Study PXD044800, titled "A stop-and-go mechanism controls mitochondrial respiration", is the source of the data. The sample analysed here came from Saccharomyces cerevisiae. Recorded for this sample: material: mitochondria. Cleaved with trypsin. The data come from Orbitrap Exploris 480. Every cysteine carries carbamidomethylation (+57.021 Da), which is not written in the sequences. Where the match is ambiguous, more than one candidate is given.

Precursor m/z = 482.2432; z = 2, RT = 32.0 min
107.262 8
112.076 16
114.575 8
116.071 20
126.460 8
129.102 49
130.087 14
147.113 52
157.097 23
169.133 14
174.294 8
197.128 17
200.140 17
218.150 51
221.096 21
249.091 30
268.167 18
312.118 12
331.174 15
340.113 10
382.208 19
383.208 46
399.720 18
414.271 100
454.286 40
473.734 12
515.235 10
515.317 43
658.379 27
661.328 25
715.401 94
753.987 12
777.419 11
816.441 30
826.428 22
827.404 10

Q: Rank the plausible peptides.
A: M[Oxidation]TGE[Methyl]TPVAK, probable, 90%

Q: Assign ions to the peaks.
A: 147.11 is y1, 218.15 is y2, 414.27 is y4, 515.32 is y5, 658.38 is y6, 715.40 is y7, 816.44 is y8, 249.09 is b2, 129.10 is y1-H2O, 130.09 is y1-NH3, 200.14 is y2-H2O, 399.72 is y8-H2O²⁺, 221.10 is a2, 473.73 is precursor-NH3²⁺, 169.13 is int PV-CO, 197.13 is int PV, 268.17 is int PVA

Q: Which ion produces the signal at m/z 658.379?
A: mz=658.379; ion=y6; description=the last 6 residues (ETPVAK), charge 1+

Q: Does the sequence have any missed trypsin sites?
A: Zero.